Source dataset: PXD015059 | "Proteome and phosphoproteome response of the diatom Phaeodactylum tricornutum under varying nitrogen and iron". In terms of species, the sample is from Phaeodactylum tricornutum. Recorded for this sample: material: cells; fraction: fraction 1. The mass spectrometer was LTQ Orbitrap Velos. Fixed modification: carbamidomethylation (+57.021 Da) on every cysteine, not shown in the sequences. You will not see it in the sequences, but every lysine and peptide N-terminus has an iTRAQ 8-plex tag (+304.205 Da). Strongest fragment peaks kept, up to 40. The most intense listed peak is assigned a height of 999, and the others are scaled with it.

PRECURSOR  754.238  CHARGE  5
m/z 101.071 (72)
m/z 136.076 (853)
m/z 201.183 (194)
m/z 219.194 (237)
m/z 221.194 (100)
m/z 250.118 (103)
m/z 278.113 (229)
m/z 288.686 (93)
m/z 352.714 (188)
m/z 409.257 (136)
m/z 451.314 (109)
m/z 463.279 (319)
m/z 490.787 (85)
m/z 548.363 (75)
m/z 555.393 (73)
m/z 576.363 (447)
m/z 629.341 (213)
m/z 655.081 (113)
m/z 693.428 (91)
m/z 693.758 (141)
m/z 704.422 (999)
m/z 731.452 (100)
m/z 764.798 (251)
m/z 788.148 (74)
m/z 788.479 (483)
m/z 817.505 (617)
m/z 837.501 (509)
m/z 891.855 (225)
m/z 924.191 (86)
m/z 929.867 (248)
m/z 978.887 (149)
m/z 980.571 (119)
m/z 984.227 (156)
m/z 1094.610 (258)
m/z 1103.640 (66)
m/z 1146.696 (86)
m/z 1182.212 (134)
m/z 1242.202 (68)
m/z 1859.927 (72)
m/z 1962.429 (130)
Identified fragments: y1 = 451.314 | y4^2+ = 555.393 | y8^3+ = 655.081 | y9^3+ = 693.428 | y11^2+ = 1146.696 | y11^3+ = 764.798 | y12^2+ = 1182.212 | y12^3+ = 788.479 | y13^3+ = 837.501 | y14^3+ = 891.855 | y15^3+ = 929.867 | y16^3+ = 984.227 | b2 = 463.279 | b3 = 576.363 | b4 = 704.422 | b5 = 817.505 | b6 = 980.571 | b7 = 1094.610 | a3 = 548.363 | internal YN-CO = 250.118 | internal YN = 278.113 | Q immonium = 101.071 | Y immonium = 136.076 | y9^3+ 13C = 693.758
Putative peptide: TGIQIYNYFATLDEKYEILKK
Estimated probability: 99%
Calculated monoisotopic mass: 3766.1632 Da | Explained intensity: 77% | Neutral mass: 3766.154 Da | Order taken from the database: T1-G2, T11-L12, E14-E17, I18-K20